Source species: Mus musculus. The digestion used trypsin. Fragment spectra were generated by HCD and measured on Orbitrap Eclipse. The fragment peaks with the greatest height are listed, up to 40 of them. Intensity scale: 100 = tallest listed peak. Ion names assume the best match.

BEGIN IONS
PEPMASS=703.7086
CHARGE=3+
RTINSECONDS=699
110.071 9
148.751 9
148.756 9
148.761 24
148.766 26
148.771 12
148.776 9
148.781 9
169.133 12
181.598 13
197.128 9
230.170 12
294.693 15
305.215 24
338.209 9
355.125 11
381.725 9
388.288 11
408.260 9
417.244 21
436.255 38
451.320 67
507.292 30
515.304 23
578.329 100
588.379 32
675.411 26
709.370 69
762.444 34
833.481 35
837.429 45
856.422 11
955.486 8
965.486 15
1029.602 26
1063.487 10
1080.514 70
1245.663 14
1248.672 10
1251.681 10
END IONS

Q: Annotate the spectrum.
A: 451.320 y1; 588.379 y2; 294.693 y2++; 675.411 y3; 338.209 y3++; 762.444 y4; 381.725 y4++; 833.481 y5; 417.244 y5++; 1029.602 y7; 515.304 y7++; 436.255 b1; 507.292 b2; 578.329 b3; 709.370 b4; 837.429 b5; 965.486 b6; 1080.514 b7; 1063.487 b7-NH3; 408.260 a1; 169.133 int PV-CO; 197.128 int PV; 110.071 H immonium; 305.215 whole tag

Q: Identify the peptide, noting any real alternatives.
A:
#1 (tmtpro)-MAAMQQDPVASSHK(tmtpro): 0.99

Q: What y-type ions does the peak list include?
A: y1, y2, y3, y4, y5 and y7.